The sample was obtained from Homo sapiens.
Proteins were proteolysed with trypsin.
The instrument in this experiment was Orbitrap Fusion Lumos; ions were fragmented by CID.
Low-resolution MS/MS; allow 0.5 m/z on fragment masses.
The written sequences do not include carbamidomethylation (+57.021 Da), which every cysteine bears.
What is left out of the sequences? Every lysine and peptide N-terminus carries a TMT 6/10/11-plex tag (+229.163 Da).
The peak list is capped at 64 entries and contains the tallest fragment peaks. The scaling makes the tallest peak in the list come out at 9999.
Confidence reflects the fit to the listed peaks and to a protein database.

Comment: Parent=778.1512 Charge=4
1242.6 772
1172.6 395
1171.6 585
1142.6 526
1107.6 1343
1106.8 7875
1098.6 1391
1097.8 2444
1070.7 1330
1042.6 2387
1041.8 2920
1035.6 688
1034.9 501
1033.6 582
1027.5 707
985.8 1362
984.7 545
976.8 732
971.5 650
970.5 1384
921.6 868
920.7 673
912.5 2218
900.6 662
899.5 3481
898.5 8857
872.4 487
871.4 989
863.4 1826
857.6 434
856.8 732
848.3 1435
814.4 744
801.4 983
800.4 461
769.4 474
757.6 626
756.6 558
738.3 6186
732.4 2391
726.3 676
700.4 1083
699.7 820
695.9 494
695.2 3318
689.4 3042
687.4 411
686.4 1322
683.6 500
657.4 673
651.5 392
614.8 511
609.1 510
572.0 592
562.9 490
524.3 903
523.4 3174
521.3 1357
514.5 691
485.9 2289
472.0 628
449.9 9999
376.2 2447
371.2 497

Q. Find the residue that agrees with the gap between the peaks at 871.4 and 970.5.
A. It works out to 99.1, which fits valine (V) (residue mass 99.1).

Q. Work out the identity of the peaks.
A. 376.2 [y1], 449.9 [y5 2+], 485.9 [b8 2+], 521.3 [b9 2+], 523.4 [y2], 524.3 [y2 isotope], 686.4 [y3], 687.4 [y3 isotope], 699.7 [b12 2+ or y9 2+], 700.4 [b5], 800.4 [b14 2+], 801.4 [y4], 871.4 [b7], 872.4 [b7 isotope], 898.5 [y5], 899.5 [y5 isotope], 912.5 [b16-H2O 2+], 921.6 [b16 2+], 970.5 [b8], 971.5 [b8 isotope], 984.7 [y14 2+], 985.8 [b17 2+], 1027.5 [y6], 1041.8 [b18 2+], 1070.7 [y16 2+], 1097.8 [b19-H2O 2+], 1106.8 [b19 2+], 1142.6 [b10]

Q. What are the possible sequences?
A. IEGGNGNVATQQNSLEQLEPDYFK
Confidence: firm, 99%
Competing matches: none

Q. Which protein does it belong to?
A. Receptor-binding cancer antigen expressed on SiSo cells (EBAG9, O00559), residues 73 to 96.

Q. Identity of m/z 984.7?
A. m/z 984.7 corresponds to y14 2+, i.e. the last 14 residues (QQNSLEQLEPDYFK), charge 2+.

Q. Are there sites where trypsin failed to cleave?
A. No.

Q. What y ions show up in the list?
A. y1, y2, y3, y4, y5, y6, y14 and y16.